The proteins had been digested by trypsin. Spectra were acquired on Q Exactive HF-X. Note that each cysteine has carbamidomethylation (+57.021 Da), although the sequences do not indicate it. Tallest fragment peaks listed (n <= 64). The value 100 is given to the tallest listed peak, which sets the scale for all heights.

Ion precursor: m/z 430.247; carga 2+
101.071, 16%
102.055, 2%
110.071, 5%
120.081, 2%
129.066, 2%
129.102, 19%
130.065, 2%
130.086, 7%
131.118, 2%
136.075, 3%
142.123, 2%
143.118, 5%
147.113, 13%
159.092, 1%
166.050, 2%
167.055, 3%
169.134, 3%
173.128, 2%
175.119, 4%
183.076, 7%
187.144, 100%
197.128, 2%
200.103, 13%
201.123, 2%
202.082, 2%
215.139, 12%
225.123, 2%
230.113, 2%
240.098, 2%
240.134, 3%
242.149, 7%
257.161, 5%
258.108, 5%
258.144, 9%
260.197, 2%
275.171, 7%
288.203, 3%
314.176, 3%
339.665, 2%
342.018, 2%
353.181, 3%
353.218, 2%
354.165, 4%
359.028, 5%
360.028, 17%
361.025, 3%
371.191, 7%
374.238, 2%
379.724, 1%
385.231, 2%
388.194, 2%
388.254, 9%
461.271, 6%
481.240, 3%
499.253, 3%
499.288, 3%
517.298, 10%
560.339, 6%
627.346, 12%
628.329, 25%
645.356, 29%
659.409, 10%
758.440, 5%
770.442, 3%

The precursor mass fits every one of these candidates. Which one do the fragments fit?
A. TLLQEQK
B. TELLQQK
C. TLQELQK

The answer is TLQELQK, option C.

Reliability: very high, 99%
Fragment annotation:
imm(Q) 101.071
imm(E) 102.055
y1-H2O 129.102
y1-NH3 130.086
y1 147.113
a2 187.144
b2-H2O 197.128
b2 215.139
internal QE-CO 230.113
internal QE-H2O 240.098
internal LQ 242.149
y2-H2O 257.161
internal QE 258.108
y2-NH3 258.144
y2 275.171
y5-H2O²⁺ 314.176
internal LQE-H2O 353.181
internal LQE 371.191
y6²⁺ 379.724
y3 388.254
internal QELQ 499.253
y4-H2O 499.288
y4 517.298
y5-H2O 627.346
y5-NH3 628.329
y5 645.356
y6 758.440